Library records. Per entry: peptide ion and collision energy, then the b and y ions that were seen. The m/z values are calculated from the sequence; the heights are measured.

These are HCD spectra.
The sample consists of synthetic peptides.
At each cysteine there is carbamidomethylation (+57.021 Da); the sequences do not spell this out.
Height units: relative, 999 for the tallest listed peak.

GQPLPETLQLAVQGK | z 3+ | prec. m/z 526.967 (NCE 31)
147.113: 450 "y1"
186.087: 999 "b2"
204.134: 469 "y2"
216.134: 57 "y4^2"
251.653: 40 "y5^2"
283.140: 249 "b3"
308.195: 56 "y6^2"
332.193: 218 "y3"
396.224: 197 "b4"
431.261: 371 "y4"
502.298: 692 "y5"
592.338: 930 "y11^2"
615.382: 553 "y6"
622.320: 59 "b6"
697.406: 356 "y13^2"
723.367: 96 "b7"
743.441: 317 "y7"
836.451: 28 "b8"
856.525: 6 "y8"
957.573: 153 "y9"
1086.615: 58 "y10"
1183.668: 221 "y11"
1296.752: 11 "y12"

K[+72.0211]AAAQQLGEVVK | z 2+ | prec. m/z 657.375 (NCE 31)
147.113: 378 "y1"
246.181: 207 "y2"
272.160: 642 "b2"
343.198: 999 "b3"
345.250: 141 "y3"
386.732: 9 "y7^2"
392.222: 12 "b7^2"
414.235: 154 "b4"
420.732: 17 "b8^2"
450.761: 10 "y8^2"
474.292: 38 "y4"
531.314: 211 "y5"
542.293: 99 "b5"
557.317: 50 "y11^2"
584.322: 60 "b11^2"
644.398: 203 "y6"
670.352: 45 "b6"
772.456: 157 "y7"
783.436: 18 "b7"
900.515: 173 "y8"
969.500: 41 "b9"
971.552: 329 "y9"
1042.589: 759 "y10"
1113.626: 213 "y11"
1167.637: 4 "b11"

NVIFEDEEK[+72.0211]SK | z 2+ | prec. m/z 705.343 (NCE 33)
147.113: 719 "y1"
214.119: 913 "b2"
234.145: 107 "y2"
327.203: 200 "b3"
434.261: 244 "y3"
563.304: 183 "y4"
692.346: 141 "y5"
807.373: 234 "y6"
936.416: 441 "y7"
1083.484: 999 "y8"
1196.568: 702 "y9"